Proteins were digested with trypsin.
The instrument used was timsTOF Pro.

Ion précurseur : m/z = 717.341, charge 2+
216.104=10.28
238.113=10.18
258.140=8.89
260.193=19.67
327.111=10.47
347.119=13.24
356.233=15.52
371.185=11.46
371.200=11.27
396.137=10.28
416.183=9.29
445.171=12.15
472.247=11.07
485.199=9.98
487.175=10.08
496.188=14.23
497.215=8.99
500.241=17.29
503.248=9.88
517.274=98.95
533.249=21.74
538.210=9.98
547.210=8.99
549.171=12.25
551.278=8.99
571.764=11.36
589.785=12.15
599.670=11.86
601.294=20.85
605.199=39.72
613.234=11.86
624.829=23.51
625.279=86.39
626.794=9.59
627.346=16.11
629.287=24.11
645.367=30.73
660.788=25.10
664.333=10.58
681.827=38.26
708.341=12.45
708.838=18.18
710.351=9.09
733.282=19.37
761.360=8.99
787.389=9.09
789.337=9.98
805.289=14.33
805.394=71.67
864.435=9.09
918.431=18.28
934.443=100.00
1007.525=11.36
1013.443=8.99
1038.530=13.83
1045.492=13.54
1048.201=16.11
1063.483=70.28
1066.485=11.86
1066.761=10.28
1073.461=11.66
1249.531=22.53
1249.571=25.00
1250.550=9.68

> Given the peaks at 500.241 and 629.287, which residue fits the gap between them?
Spacing 129.046 -> glutamate (E), residue mass 129.043.

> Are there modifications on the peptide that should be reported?
Yes, it carries carbamidomethylation on C6 and carbamidomethylation on C9.

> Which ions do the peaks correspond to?
y2 = 260.193, b3 = 371.200, a4 = 472.247, b4 = 500.241, y4 = 517.274, internal-EEC(cam)K = 547.210, a5 = 601.294, internal-WEEC(cam) = 605.199, y9 2+ = 625.279, b5 = 629.287, y5 = 645.367, y10 2+ = 681.827, p-H2O 2+ = 708.341, p-NH3 2+ = 708.838, y6 = 805.394, y7 = 934.443, y8-H2O = 1045.492, y8 = 1063.483, y9 = 1249.571

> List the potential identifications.
ALWEEC(cam)KPC(cam)LK (confidence 0.99)

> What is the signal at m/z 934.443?
That peak, m/z 934.443, is y7: the last 7 residues (ECKPCLK), charge 1+.